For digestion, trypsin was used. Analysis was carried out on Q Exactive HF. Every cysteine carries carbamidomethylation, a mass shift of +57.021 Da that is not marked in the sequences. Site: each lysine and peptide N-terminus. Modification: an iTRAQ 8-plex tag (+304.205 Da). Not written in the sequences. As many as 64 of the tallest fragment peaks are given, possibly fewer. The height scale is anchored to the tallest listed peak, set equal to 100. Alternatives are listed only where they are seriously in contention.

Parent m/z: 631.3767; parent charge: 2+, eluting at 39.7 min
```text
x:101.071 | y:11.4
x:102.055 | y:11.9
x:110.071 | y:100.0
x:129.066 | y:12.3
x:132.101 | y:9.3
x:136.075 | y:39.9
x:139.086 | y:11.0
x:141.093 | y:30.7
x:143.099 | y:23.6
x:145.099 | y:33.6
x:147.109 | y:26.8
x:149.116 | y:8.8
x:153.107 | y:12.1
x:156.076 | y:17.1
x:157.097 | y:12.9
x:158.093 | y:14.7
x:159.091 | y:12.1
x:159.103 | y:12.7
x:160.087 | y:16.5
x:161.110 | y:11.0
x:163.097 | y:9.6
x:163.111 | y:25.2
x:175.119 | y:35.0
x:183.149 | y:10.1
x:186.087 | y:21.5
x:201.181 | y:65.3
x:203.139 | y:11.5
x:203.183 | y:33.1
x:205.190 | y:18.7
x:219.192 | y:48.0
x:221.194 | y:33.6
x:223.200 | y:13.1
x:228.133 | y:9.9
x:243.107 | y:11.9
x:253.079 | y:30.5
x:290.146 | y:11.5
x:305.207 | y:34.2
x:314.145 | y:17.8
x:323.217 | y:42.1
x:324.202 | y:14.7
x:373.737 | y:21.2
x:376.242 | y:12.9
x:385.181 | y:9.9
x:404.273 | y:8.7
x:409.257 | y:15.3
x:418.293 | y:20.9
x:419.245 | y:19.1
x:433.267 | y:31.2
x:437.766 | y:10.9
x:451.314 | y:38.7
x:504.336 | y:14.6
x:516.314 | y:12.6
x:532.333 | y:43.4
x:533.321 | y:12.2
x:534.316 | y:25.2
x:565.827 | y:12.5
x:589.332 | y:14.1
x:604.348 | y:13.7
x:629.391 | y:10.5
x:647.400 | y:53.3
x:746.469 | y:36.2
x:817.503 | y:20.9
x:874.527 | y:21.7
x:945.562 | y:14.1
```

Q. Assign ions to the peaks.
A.
y1 +L	132.101
y2 +A	203.139
b1 +Q	433.267
b2 +T	534.316
b3 +I	647.400
b4 +V	746.469
b5 +A	817.503
b6 +G	874.527
b7 +A	945.562
b3-H2O	629.391
immonium Q	101.071

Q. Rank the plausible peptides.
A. QTIVAGANAL, probability 0.99

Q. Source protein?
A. Putative basement membrane-specific heparan sulfate proteoglycan core protein isoform X11 (C7M84_005268, A0A3R7SUV3), residues 1006 to 1015.

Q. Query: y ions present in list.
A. y1 and y2.